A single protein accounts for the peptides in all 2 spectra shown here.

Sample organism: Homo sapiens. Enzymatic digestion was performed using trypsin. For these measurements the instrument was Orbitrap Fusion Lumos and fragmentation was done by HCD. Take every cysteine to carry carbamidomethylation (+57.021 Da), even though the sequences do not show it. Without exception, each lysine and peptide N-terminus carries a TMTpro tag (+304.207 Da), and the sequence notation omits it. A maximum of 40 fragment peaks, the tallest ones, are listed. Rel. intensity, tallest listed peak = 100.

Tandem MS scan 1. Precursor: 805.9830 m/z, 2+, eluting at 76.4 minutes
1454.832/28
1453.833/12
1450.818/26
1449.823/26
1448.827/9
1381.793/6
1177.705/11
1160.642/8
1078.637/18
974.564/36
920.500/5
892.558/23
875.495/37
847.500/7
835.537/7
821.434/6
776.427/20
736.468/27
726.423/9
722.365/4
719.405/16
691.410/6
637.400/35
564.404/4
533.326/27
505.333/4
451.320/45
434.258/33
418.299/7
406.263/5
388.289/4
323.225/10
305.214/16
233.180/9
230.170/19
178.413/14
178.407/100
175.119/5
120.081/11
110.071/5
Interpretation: EVWGVVWK
ID confidence: 99%
Peak identities:
1454.832/28 <?>
1453.833/12 <?>
1450.818/26 <?>
1449.823/26 <?>
1448.827/9 <?>
1381.793/6 <?>
1177.705/11 <y7>
1160.642/8 <b7>
1078.637/18 <y6>
974.564/36 <b6>
920.500/5 <?>
892.558/23 <y5>
875.495/37 <b5>
847.500/7 <a5>
835.537/7 <y4>
821.434/6 <?>
776.427/20 <b4>
736.468/27 <y3>
726.423/9 <?>
722.365/4 <?>
719.405/16 <b3>
691.410/6 <a3>
637.400/35 <y2>
564.404/4 <?>
533.326/27 <b2>
505.333/4 <a2>
451.320/45 <y1>
434.258/33 <b1>
418.299/7 <?>
406.263/5 <a1>
388.289/4 <?>
323.225/10 <?>
305.214/16 <intact tag>
233.180/9 <?>
230.170/19 <?>
178.413/14 <?>
178.407/100 <?>
175.119/5 <?>
120.081/11 <?>
110.071/5 <?>

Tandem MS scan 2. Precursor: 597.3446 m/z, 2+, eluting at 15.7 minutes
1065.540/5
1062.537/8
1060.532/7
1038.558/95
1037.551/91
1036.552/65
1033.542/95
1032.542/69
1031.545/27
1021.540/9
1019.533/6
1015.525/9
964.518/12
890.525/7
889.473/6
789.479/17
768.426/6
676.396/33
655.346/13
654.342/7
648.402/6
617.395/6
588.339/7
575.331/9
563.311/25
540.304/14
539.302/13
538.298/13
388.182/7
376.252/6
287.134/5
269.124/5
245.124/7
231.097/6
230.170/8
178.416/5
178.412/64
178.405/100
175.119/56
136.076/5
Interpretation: GSNLLTER
ID confidence: 99%
Peak identities:
1065.540/5 <?>
1062.537/8 <?>
1060.532/7 <?>
1038.558/95 <?>
1037.551/91 <?>
1036.552/65 <?>
1033.542/95 <?>
1032.542/69 <?>
1031.545/27 <?>
1021.540/9 <?>
1019.533/6 <?>
1015.525/9 <?>
964.518/12 <?>
890.525/7 <b6>
889.473/6 <?>
789.479/17 <b5>
768.426/6 <?>
676.396/33 <b4>
655.346/13 <?>
654.342/7 <?>
648.402/6 <a4>
617.395/6 <?>
588.339/7 <parent-H2O^2>
575.331/9 <?>
563.311/25 <b3>
540.304/14 <?>
539.302/13 <?>
538.298/13 <?>
388.182/7 <y3-NH3>
376.252/6 <?>
287.134/5 <y2-NH3>
269.124/5 <?>
245.124/7 <?>
231.097/6 <?>
230.170/8 <?>
178.416/5 <?>
178.412/64 <?>
178.405/100 <?>
175.119/56 <y1>
136.076/5 <?>

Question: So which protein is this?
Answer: Gamma-glutamylcyclotransferase (GGCT, O75223).

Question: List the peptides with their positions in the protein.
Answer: GSNLLTER (23-30), EVWGVVWK (78-85).

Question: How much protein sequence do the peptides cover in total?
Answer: The protein has 188 residues and they cover 16 of them (9%).